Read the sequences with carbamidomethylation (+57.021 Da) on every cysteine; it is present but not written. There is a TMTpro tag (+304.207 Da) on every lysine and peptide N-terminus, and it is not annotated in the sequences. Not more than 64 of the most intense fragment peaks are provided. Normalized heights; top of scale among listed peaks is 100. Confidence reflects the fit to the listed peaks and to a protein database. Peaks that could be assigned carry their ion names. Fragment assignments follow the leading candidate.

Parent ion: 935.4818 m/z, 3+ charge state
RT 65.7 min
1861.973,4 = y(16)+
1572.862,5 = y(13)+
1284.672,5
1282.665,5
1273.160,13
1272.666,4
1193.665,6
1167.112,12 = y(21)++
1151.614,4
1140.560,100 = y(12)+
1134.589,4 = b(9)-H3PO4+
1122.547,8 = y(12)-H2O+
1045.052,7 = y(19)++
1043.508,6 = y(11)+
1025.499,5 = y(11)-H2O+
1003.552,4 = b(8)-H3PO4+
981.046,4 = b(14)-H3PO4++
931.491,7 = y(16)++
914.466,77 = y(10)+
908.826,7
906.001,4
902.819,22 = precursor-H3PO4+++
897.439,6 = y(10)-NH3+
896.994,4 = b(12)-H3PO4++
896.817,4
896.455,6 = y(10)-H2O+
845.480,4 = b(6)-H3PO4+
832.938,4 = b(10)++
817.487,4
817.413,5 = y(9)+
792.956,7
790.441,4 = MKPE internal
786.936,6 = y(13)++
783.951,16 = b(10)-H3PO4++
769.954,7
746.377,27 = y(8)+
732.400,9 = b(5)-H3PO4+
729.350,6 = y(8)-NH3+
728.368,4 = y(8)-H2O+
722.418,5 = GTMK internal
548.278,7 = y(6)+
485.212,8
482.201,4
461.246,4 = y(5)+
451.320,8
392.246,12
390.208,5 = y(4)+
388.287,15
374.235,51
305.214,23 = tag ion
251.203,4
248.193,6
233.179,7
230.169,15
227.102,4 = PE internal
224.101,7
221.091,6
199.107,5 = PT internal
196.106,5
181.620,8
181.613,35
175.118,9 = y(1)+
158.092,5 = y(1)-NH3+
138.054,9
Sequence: S[Phospho]PFGGLGTMKPEPAPTSAGASR
How sure: 99%
Next best: -
Modified residues: phosphorylation on S1; Molecular formula: C107[13C]14H197N28[15N]4O39PS; Precursor error: +0.4 ppm; Bond coverage: 13 of 21; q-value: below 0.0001; Protein: Trinucleotide repeat-containing gene 18 protein (TNRC18, O15417); Protein positions: 611-632; Measured neutral mass: 2803.424 Da

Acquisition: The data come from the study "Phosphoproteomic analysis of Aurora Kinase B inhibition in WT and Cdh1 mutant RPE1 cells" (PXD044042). Taxon: Homo sapiens. Recorded for this sample: strain: RPE1; material: cells; tmt mix: wild type and Cdh1 mutant, barasertib and untreated. Cleaved with trypsin. MS2 spectra: HCD, acquired on Orbitrap Eclipse.